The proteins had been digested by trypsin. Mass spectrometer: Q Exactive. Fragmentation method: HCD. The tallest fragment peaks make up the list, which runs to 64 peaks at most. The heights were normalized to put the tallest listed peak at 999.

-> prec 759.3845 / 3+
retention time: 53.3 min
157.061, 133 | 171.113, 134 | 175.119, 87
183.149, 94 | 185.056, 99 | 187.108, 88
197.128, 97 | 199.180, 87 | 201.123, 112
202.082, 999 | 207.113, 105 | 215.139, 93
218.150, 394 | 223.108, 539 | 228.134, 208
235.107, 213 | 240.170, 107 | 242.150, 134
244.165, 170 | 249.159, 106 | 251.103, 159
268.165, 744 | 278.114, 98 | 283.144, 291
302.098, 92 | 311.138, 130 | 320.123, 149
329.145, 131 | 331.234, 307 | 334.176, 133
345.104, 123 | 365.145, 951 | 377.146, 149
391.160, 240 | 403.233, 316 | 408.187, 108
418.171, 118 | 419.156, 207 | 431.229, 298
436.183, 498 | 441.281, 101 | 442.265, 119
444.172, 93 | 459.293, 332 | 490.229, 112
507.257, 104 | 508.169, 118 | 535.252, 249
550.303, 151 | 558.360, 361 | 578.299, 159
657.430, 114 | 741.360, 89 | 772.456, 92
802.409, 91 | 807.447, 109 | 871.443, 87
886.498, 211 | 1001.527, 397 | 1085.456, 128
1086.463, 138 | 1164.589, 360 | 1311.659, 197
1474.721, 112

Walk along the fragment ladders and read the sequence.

With a charge of 3+, the precursor at m/z 759.3845 amounts to 2275.132 Da as a neutral molecule.

y series, C-terminal residue first, counted from water plus a proton (19.018):
y2 218.150: +199.132 = a gap that could be A + K
y3 331.234: +113.084 = L/I
y4 459.293: +128.059 = Q
y5 558.360: +99.067 = V
y6 657.430: +99.070 = V
y7 772.456: +115.026 = D
y8 886.498: +114.042 = N
y9 1001.527: +115.029 = D
y10 1164.589: +163.062 = Y
y11 1311.659: +147.070 = F
y12 1474.721: +163.062 = Y
The gap from the last y ion to the whole peptide (MH+) is 801.42, which corresponds to residues left unassigned

b ladder from the N-terminus, baseline proton = 1.007:
b2 202.082: +201.075 = a gap that could be N + S
b3 365.145: +163.063 = Y
b4 436.183: +71.038 = A
b5 535.252: +99.069 = V
b 802.409: +267.157 = residues left unassigned

So far the sequence reads [201.075]YAV[267.157]YFYDNDVVQL[199.132], with masses in place of the unread parts. L = Leu or Ile.

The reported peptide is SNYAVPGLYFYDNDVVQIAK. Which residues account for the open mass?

201.075: SN, 201.075 by calculation
267.157: PGL, 267.158 by calculation
199.132: AK, 199.132 by calculation
The whole peptide comes to 2275.116 Da, against 2275.132 measured.

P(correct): 0.99
Fragment annotation:
* 202.082 = b2
* 365.145 = b3
* 268.165 = internal-AVP
* 436.183 = b4
* 1001.527 = y9
* 218.150 = y2
* 558.360 = y5
* 1164.589 = y10
* 459.293 = y4
* 331.234 = y3
* 431.229 = internal-YAVP
* 283.144 = internal-YF-CO
* 535.252 = b5
* 235.107 = internal-YA
* 886.498 = y8
* 228.134 = internal-VQ
* 419.156 = b4-NH3
* 1311.659 = y11
* 578.299 = internal-PGLYF
* 242.150 = internal-QI
* 171.113 = internal-AV
* 334.176 = internal-YAV
* 329.145 = internal-NDV
* 311.138 = internal-YF
* 345.104 = internal-DND
* 442.265 = y4-NH3
* 418.171 = b4-H2O
* 508.169 = internal-YDND
* 657.430 = y6
* 1474.721 = y12
* 201.123 = y2-NH3
* 408.187 = a4
* 207.113 = internal-YA-CO
* 507.257 = a5
* 441.281 = y4-H2O
* 185.056 = b2-NH3
* 278.114 = internal-NY
* 197.128 = internal-VP
* 444.172 = internal-DNDV
* 772.456 = y7
* 802.409 = b8
* 741.360 = internal-PGLYFY
* 871.443 = y15++